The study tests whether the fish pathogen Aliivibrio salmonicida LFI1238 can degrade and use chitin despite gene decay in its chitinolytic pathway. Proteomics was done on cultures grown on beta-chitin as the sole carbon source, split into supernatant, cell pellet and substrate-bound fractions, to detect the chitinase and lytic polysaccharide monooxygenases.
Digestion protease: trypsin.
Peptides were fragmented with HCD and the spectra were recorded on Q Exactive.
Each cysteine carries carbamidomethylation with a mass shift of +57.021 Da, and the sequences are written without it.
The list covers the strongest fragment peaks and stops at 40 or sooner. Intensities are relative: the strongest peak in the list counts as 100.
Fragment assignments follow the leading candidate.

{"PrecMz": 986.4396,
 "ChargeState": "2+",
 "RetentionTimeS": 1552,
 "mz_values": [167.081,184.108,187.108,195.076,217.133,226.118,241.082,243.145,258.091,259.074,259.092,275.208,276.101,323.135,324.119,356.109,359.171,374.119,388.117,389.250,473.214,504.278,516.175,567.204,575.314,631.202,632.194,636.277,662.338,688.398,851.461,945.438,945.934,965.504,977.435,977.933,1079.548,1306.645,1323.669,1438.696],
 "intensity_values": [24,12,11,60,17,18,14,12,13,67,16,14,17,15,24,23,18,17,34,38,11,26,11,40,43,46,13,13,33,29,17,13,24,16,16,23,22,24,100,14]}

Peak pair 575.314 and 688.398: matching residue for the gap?
With a residue mass of 113.084, leucine or isoleucine (L/I) matches the gap of 113.084.

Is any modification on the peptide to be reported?
Yes. On the peptide: oxidation on M2.

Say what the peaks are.
y11	1323.67
b2-NH3	259.07
b5-H2O	631.20
y5	575.31
y3	389.25
b3-NH3	388.12
y11(2+)	662.34
y6	688.40
y4	504.28
y11-NH3	1306.65
precursor-NH3(2+)	977.93
int(EED-H2O)	356.11
y9	1079.55
int(PFN)	359.17
int(EED)	374.12
y7	851.46
b2	276.10
y8	965.50
precursor-H2O(2+)	977.44
int(EE)	259.09
y12	1438.70
y2	275.21
int(EE-H2O)	241.08
b2-H2O	258.09
int(PFNNY)	636.28
int(NK)	243.15
b4-H2O	516.18
int(PFNN)	473.21

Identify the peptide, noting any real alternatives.
QM[Oxidation]EEDPFNNYLADNKK, secure, 99%

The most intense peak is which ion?
Ion y11 is the peak at m/z 1323.669: the last 11 residues (PFNNYLADNKK), charge 1+.

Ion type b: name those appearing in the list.
b2.

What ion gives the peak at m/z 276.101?
The peak at m/z 276.101 is the ion b2, which here means the first 2 residues (QM), charge 1+.